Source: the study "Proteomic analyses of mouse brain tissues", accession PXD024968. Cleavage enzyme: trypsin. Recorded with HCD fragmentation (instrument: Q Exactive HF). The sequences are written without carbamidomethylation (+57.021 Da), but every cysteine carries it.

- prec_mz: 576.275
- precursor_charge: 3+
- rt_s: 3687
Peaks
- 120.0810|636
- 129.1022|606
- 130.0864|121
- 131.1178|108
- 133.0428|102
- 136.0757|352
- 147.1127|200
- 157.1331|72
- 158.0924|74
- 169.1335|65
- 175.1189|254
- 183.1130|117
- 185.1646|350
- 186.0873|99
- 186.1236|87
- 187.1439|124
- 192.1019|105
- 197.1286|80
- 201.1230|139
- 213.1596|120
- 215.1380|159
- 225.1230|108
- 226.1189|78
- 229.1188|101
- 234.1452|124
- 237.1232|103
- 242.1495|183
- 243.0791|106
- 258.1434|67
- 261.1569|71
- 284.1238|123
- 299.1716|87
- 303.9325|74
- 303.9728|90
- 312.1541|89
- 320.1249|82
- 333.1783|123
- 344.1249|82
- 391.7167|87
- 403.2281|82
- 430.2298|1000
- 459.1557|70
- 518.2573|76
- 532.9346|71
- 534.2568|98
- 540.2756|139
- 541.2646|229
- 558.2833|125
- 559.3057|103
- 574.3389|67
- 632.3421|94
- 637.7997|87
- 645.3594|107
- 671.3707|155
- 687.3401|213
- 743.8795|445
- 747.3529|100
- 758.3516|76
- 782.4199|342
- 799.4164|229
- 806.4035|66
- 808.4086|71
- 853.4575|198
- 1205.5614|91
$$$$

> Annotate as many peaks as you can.
y1 +K	147.1127
y3 +GE	333.1783
y4 +P	430.2298
y5 +Q	558.2833
y6 +L	671.3707
y7 +Q	799.4164
b2 +LT	215.1380
b5 +DFG	534.2568
y1-H2O	129.1022
y1-NH3	130.0864
y2-H2O	258.1434
y5-H2O	540.2756
y5-NH3	541.2646
b2-H2O	197.1286
b3-H2O	312.1541
a2	187.1439
internal-PGE	284.1238
internal-DFG	320.1249
immonium F	120.0810
immonium C(cam)	133.0428

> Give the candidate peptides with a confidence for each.
LTDFGFSCQLQPGEK - 99%

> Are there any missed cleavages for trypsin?
No missed sites.

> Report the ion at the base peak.
Peak m/z 430.2298 -> y4: the last 4 residues (PGEK), charge 1+.